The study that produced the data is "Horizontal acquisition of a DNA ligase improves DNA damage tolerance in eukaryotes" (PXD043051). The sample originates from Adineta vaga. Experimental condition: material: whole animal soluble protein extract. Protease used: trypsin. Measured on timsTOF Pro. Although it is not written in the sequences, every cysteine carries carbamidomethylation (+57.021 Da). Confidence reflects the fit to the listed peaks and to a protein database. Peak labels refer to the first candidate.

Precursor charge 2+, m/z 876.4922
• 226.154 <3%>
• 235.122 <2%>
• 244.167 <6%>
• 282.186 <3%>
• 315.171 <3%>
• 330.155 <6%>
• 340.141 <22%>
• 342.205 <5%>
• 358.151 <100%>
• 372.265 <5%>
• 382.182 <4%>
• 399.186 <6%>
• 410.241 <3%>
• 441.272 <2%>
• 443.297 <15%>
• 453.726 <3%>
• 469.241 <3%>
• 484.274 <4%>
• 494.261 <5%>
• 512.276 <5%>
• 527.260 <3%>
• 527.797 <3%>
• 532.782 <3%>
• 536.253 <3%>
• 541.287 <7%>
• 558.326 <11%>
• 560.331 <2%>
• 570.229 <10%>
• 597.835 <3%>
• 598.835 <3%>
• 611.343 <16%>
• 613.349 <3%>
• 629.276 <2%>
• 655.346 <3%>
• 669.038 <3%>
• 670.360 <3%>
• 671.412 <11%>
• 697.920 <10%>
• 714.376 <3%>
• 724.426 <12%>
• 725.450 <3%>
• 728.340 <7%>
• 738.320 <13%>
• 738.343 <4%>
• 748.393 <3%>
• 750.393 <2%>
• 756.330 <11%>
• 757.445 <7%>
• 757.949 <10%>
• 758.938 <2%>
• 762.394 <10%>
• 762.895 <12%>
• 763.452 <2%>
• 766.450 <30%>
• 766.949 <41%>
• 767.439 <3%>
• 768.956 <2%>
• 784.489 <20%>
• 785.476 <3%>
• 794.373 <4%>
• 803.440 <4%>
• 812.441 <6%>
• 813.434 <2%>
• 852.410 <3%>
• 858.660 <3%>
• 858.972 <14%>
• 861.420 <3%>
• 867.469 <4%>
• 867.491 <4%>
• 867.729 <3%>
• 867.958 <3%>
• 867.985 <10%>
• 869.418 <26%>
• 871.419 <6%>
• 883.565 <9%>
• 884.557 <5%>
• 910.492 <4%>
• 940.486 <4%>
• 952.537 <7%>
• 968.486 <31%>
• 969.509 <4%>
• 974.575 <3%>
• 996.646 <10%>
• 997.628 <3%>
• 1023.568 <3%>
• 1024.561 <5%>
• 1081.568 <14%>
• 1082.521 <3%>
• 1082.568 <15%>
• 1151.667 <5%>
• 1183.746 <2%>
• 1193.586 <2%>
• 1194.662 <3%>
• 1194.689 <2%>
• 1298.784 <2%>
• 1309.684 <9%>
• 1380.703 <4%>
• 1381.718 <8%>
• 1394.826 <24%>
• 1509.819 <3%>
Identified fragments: 244.167 y2 +PK; 372.265 y3 +K; 443.297 y4 +A; 558.326 y5 +D; 671.412 y6 +I; 784.489 y7 +I; 883.565 y8 +V; 996.646 y9 +L; 1394.826 y13; 697.920 y13^2; 766.450 y14^2 +H; 358.151 b3 +GYH; 570.229 b5 +PD; 756.330 b7 +SV; 869.418 b8 +L; 968.486 b9 +V; 1081.568 b10 +I; 541.287 b10^2; 1194.662 b11 +I; 597.835 b11^2; 1309.684 b12 +D; 655.346 b12^2; 1380.703 b13 +A; 803.440 b15^2 +KP; 226.154 y2-H2O; 757.445 y14-H2O^2; 340.141 b3-H2O; 738.320 b7-H2O; 330.155 a3; 728.340 a7; 940.486 a9; 867.491 precursor-H2O^2; 867.985 precursor-NH3^2; 235.122 internal-HP; 342.205 internal-IID; 399.186 internal-PDSV; 441.272 internal-VIID; 512.276 internal-PDSVL; 611.343 internal-PDSVLV; 757.949 y14-H2O^2 M+1; 766.949 y14^2 M+1; 1082.568 b10 M+1
Best hit: GYHPDSVLVIIDAKPK 99%
Backbone bonds with an ion: 12 of 15; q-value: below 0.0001; Stretches of unproven order: G1-Y2, P4-D5, S6-V7